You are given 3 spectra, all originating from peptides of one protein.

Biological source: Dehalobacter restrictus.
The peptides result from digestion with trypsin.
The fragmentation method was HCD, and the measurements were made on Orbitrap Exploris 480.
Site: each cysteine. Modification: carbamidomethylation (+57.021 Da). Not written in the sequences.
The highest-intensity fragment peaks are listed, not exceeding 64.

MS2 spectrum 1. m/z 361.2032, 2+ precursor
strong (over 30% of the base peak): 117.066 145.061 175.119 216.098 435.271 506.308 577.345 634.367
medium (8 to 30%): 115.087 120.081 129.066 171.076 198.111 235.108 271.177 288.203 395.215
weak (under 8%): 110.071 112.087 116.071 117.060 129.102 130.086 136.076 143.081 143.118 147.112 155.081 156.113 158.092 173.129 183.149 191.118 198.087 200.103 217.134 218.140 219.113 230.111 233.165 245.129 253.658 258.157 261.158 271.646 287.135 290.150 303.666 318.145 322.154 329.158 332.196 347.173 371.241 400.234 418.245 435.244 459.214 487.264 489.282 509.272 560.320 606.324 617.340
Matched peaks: 112.087 is imm. R-NH3; 115.087 is internal AA-CO; 117.066 is a2+; 120.081 is imm. F; 129.066 is internal GA; 143.081 is internal AA; 145.061 is b2+; 158.092 is y1-NH3+; 175.119 is y1+; 191.118 is internal AF-CO; 198.087 is b3-H2O+; 200.103 is internal GAA; 216.098 is b3+; 219.113 is internal AF; 233.165 is internal FL-CO; 253.658 is y4++; 261.158 is internal FL; 271.177 is y2-NH3+; 287.135 is b4+; 288.203 is y2+; 290.150 is internal AAF; 332.196 is internal AFL; 347.173 is internal GAAF; 418.245 is y3-NH3+; 435.271 is y3+; 489.282 is y4-NH3+; 506.308 is y4+; 560.320 is y5-NH3+; 577.345 is y5+; 617.340 is y6-NH3+; 634.367 is y6+
Likeliest peptide: SGAAFLR
Reliability: 99%

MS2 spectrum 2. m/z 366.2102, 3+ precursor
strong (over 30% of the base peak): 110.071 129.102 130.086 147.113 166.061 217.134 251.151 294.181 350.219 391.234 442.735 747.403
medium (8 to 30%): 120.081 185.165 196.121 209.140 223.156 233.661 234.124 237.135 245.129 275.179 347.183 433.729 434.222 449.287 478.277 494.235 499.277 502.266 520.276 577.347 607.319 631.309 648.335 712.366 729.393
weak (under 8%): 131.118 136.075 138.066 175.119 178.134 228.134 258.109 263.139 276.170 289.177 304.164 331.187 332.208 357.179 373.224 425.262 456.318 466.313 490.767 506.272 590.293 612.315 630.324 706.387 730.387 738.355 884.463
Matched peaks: 110.071 is imm. H; 120.081 is imm. F; 129.102 is y1-H2O+; 130.086 is y1-NH3+; 147.113 is y1+; 185.165 is a2+; 196.121 is y3++; 209.140 is internal HV-CO; 217.134 is internal PF-CO; 223.156 is internal IH-CO; 228.134 is internal VQ; 237.135 is internal HV; 245.129 is internal PF; 251.151 is internal IH; 258.109 is internal QE; 276.170 is y2-H2O+; 289.177 is b5++; 294.181 is y2+; 332.208 is b3-H2O+; 350.219 is b3+; 357.179 is internal VQE; 373.224 is y3-H2O+; 391.234 is y3+; 433.729 is y7-H2O++; 434.222 is y7-NH3++; 442.735 is y7++; 449.287 is b4+; 478.277 is internal IHVQ; 490.767 is y8-NH3++; 494.235 is internal HVQE; 499.277 is y8++; 502.266 is y4-H2O+; 520.276 is y4+; 577.347 is b5+; 630.324 is y5-H2O+; 631.309 is y5-NH3+; 648.335 is y5+; 706.387 is b6+; 729.393 is y6-H2O+; 747.403 is y6+; 884.463 is y7+
Likeliest peptide: VIHVQEPFK
Reliability: 99%

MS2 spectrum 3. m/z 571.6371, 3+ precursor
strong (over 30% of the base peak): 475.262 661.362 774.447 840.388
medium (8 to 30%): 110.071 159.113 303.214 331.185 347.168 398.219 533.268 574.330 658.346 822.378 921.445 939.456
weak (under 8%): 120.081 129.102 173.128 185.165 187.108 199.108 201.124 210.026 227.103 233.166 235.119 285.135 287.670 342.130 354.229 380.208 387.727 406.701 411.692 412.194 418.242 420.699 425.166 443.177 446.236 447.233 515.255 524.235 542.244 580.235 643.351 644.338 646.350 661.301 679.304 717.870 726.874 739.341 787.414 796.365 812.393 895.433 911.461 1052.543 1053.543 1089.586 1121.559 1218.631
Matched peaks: 110.071 is imm. H; 120.081 is imm. F; 129.102 is y1-H2O+; 159.113 is internal SV-CO; 173.128 is internal TV-CO; 187.108 is internal SV; 199.108 is internal PE-CO; 201.124 is internal TV; 227.103 is internal PE; 233.166 is a2+; 235.119 is internal HP; 285.135 is internal FH; 287.670 is y5++; 303.214 is y2+; 331.185 is y6++; 342.130 is internal PED; 380.208 is b3-H2O+; 387.727 is y7++; 398.219 is b3+; 411.692 is b7-H2O++; 412.194 is b7-H2O++ isotope; 418.242 is y3+; 420.699 is b7++; 443.177 is internal PEDT; 475.262 is y4+; 542.244 is internal PEDTV; 574.330 is y5+; 643.351 is y6-H2O+; 644.338 is y6-NH3+; 658.346 is y12++; 661.362 is y6+; 717.870 is y13-H2O++; 726.874 is y13++; 739.341 is b6+; 774.447 is y7+; 812.393 is a7+; 822.378 is b7-H2O+; 840.388 is b7+; 911.461 is a8+; 921.445 is b8-H2O+; 939.456 is b8+; 1052.543 is b9+; 1053.543 is b9+ isotope; 1089.586 is y10+; 1121.559 is b10-H2O+; 1218.631 is y11+
Likeliest peptide: LFHPEDTVISVGDRK
Reliability: 99%

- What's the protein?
  3-deoxy-7-phosphoheptulonate synthase (aroF, A0A857DH93).

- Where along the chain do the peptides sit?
  VIHVQEPFK (62-70), LFHPEDTVISVGDRK (75-89), SGAAFLR (120-126).

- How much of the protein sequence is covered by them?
  31 of 337 residues, which is 9%.